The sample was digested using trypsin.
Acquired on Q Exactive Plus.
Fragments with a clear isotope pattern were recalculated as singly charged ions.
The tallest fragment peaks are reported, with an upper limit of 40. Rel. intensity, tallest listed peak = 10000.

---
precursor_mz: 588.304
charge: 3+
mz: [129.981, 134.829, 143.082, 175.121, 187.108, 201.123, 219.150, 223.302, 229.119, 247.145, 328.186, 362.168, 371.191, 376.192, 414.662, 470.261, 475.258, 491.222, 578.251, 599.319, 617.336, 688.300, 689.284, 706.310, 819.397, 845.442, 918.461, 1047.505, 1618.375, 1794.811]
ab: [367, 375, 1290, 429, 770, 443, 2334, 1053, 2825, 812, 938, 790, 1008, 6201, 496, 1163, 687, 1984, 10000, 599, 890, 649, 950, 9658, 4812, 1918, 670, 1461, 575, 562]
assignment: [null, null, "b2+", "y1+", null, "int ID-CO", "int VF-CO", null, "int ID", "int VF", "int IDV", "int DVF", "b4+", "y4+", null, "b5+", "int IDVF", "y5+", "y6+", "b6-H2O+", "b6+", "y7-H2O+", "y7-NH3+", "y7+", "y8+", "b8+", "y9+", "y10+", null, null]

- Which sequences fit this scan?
  1) AAIDVFVEVLQSDGGSR (99%)

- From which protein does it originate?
  Exosome complex component Rrp41 (ecx1, A0A060HEZ9), residues 118 to 134.

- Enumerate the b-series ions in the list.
  b2, b4, b5, b6 and b8.

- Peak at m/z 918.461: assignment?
  m/z 918.461, ion y9+, the last 9 residues (VLQSDGGSR), charge 1+.